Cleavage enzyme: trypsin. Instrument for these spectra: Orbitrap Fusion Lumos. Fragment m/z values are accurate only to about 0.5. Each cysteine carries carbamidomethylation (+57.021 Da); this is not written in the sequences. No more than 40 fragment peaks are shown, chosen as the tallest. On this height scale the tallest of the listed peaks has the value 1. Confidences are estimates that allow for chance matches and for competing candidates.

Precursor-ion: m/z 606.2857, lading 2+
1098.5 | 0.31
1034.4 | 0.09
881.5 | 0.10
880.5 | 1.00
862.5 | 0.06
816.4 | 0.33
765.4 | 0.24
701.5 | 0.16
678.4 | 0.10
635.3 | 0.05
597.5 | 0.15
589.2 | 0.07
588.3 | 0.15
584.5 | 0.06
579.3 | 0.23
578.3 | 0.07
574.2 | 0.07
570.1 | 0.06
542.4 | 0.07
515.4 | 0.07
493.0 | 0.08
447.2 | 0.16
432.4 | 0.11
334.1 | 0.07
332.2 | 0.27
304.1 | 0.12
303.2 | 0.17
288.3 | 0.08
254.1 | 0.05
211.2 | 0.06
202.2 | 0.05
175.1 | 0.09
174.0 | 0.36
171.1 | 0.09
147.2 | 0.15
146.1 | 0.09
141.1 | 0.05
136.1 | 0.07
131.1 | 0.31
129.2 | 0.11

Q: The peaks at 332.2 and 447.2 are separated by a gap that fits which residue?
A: The gap equals 115.0 and corresponds to aspartate (D), which has a residue mass of 115.0.

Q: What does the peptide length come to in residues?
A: Peptide length = 10 residues.

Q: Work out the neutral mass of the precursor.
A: The value is 1210.557 Da, the product of (m/z − 1.00728) and 2.

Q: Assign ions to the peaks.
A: {"y(8)": 880.5, "y(9)": 1098.5, "b(2)": 332.2, "y(7)": 765.4, "y(5)": 579.3, "y(3)": 303.2, "b(3)": 447.2, "prec-H2O++": 597.5, "y(1)": 147.2, "y(1)-H2O": 129.2, "y(4)": 432.4, "y(8) isotope": 881.5, "y(6)": 678.4, "y(8)-H2O": 862.5}

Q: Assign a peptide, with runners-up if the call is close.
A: LW[Dioxidation]DSVM[Oxidation]EGVK
Confidence in the match: 90%
Lower-ranked matches: none in contention

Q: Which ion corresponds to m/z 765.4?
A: m/z: 765.4 | Ion: y(7) | Description: the last 7 residues (SVMEGVK), charge 1+

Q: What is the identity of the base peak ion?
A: m/z 880.5, ion y(8), the last 8 residues (DSVMEGVK), charge 1+.

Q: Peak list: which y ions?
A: y1, y3, y4, y5, y6, y7, y8 and y9.